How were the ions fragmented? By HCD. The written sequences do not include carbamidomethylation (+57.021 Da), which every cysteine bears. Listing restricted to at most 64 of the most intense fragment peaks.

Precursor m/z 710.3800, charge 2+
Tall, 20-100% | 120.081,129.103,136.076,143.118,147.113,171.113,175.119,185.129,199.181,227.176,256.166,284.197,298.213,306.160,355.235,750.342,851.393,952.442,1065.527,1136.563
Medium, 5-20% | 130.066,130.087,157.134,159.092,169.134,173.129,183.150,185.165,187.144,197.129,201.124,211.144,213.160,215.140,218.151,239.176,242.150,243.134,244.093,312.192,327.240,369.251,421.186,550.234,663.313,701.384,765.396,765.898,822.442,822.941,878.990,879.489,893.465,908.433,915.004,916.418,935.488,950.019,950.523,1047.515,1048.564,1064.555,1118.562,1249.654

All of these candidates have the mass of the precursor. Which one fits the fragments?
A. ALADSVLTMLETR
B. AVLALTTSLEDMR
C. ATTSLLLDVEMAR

B fits best. Matched b and y fragment ions: 3 for A, 14 for B and 1 for C.

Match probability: 99%
Peak annotations:
a2 143.12
int. LA-CO 157.13
b2 171.11
int. SL-CO 173.13
y1 175.12
int. LA 185.13
int. VL-CO 185.17
int. LT-CO 187.14
int. LT-H2O 197.13
int. SL 201.12
int. VL 213.16
int. LT 215.14
int. LE 243.13
b3 284.20
int. LAL 298.21
y2 306.16
a4 327.24
b4 355.24
y3 421.19
y4 550.23
y5 663.31
y6 750.34
y7 851.39
y8 952.44
y9-H2O 1047.52
y9 1065.53
y10-H2O 1118.56
y10 1136.56
y11 1249.65